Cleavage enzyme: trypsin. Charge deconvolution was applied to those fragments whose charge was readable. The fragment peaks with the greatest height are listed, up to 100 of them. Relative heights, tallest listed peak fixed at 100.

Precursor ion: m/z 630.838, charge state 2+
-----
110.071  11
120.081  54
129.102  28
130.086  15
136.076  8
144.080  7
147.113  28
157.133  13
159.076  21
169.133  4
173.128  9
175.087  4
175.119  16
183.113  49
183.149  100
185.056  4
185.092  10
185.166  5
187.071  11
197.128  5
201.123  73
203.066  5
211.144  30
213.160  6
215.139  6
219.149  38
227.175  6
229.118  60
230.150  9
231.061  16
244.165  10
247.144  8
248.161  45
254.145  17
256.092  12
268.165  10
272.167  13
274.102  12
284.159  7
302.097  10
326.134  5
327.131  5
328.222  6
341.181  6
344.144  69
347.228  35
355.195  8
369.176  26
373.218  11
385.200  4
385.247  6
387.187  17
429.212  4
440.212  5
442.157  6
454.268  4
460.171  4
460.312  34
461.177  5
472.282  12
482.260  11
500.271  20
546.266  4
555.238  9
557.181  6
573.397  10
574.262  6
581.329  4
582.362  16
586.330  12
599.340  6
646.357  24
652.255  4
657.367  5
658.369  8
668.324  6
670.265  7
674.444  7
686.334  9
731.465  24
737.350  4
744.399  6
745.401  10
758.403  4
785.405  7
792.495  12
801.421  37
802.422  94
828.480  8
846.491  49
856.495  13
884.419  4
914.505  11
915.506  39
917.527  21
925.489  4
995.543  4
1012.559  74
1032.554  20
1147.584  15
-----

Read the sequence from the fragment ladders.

Given a precursor m/z of 630.838 and a charge of 2+, the neutral mass equals 1259.661 Da.

y series, read from the C-terminus, starting from water plus a proton (19.018):
y1 147.113: +128.095 = K
y2 248.161: +101.048 = T
y3 347.228: +99.067 = V
y4 460.312: +113.084 = L/I
y5 573.397: +113.085 = L/I
y6 674.444: +101.047 = T
y7 731.465: +57.021 = G
y8 846.491: +115.026 = maybe D
y9 917.527: +71.036 = A
y10 1032.554: +115.027 = D
y11 1147.584: +115.030 = D
Delta mass, final y ion to intact peptide (MH+): 113.08 = L/I

Series: b; read from: N-terminus; start: a proton (1.007):
b2 229.118: +228.111 = tentatively D + L/I, or E + V, or M + P, order unknown
b3 344.144: +115.026 = D

Together the steps give LDDA[115.026]GTLLVTK, with each open stretch written as its mass. Read L as L or I.

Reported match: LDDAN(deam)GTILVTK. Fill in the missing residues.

115.026 Da is N(deam), whose residues add up to 115.027.
Calculated mass 1259.661 Da; observed 1259.661 Da.

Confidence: secure
Peaks accounted for:
mz,ion
129.10,y1-H2O
130.09,y1-NH3
147.11,y1
201.12,a2
229.12,b2
230.15,y2-H2O
248.16,y2
256.09,int. N(deam)GT-H2O
274.10,int. N(deam)GT
302.10,int. DDA
326.13,b3-H2O
328.22,int. TIL
344.14,b3
347.23,y3
387.19,int. N(deam)GTI
460.31,y4
573.40,y5
670.27,b7-H2O
674.44,y6
731.47,y7
828.48,y8-H2O
846.49,y8
917.53,y9
1032.55,y10
1147.58,y11